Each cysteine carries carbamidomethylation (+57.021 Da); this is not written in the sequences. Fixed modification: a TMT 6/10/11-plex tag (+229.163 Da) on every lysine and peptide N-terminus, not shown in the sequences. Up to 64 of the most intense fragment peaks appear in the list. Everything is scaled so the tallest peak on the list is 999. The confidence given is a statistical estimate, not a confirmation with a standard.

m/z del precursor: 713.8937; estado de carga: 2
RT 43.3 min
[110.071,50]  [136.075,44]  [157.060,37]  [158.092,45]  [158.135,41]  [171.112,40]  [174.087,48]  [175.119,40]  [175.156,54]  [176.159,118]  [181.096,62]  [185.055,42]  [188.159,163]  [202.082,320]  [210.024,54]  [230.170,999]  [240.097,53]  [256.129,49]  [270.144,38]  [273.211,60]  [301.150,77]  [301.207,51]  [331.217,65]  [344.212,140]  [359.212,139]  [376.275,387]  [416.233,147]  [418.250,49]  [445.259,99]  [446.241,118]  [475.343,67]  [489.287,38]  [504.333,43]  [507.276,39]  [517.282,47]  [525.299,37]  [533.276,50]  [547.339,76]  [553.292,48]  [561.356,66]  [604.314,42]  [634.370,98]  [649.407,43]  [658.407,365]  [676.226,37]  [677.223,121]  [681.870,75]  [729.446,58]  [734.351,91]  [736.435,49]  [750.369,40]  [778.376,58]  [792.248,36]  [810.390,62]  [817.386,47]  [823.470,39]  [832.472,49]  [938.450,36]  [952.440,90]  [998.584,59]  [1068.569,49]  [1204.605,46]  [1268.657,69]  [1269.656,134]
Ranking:
  ESASSSSSVK (confidence 99%)
PTMs: only the fixed ones | Formula: C53[13C]8H105N13[15N]2O23 | Calculated mass: 1425.7717 Da | Error: +0.8 ppm | Bond coverage: 8 of 9 | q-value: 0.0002 | Source protein: DNA methyltransferase 1-associated protein 1 (DMAP1, Q9NPF5) | Location: 453-462 | Observed mass: 1425.773 Da | Residues whose order the peaks leave open: none
Fragment ions: 230.170 -> intact tag | 331.217 -> a1 | 359.212 -> b1 | 376.275 -> y1 | 418.250 -> a2 | 446.241 -> b2 | 475.343 -> y2 | 489.287 -> a3 | 517.282 -> b3 | 604.314 -> b4 | 649.407 -> y4 | 736.435 -> y5 | 778.376 -> b6 | 823.470 -> y6 | 952.440 -> b8 | 1068.569 -> y9
Probable co-eluting peptide: SQSSDTEQQSPTSGGGK [z=3] - 445.259 -> b2 | 547.339 -> y4 | 634.370 -> y5 | 734.351 -> b5 | 832.472 -> y7

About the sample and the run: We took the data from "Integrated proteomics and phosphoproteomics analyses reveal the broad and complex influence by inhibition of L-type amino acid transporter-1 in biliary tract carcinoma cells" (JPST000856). The sample is from Homo sapiens. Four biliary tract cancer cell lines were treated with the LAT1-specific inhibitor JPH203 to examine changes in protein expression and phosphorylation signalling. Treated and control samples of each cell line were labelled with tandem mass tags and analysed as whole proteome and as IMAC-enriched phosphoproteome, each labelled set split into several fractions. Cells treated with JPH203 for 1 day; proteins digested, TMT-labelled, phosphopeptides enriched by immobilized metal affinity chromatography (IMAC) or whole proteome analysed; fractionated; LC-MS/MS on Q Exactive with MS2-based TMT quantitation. Protein digestion was performed with trypsin. These spectra were measured on Q Exactive.